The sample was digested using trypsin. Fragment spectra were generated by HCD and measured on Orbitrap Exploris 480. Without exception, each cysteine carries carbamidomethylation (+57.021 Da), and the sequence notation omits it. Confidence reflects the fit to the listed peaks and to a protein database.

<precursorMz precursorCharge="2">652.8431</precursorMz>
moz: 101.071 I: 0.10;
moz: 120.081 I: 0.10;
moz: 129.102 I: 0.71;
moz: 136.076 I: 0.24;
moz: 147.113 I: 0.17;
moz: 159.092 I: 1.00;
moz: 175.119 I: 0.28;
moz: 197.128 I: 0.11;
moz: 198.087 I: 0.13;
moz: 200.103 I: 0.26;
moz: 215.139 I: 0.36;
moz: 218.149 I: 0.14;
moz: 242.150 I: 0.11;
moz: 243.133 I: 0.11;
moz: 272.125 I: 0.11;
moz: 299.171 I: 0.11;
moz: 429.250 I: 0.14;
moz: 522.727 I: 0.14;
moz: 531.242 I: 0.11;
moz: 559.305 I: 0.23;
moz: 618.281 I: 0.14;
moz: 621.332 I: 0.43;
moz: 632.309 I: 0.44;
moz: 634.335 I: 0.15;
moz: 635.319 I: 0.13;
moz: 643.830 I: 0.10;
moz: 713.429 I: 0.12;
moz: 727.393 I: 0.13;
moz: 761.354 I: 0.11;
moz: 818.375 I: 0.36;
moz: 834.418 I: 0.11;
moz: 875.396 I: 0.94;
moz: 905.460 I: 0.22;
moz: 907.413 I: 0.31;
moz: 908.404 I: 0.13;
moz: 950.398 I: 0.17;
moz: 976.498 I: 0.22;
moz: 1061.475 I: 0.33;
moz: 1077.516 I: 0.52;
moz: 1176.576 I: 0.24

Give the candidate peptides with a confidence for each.
KVGLSTTPCWR, firm

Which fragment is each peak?
immonium W at 159.092 | y9+ at 1077.516 | y7+ at 907.413 | y1+ at 175.119 | y10+ at 1176.576 | y4+ at 618.281
Likely co-fragmented peptide: ELWGGEGNANTR (2+, m/z 652.30): b2+ at 243.133 | y6+ at 632.309 | y7+ at 761.354 | y8+ at 818.375 | y9+ at 875.396 | y10+ at 1061.475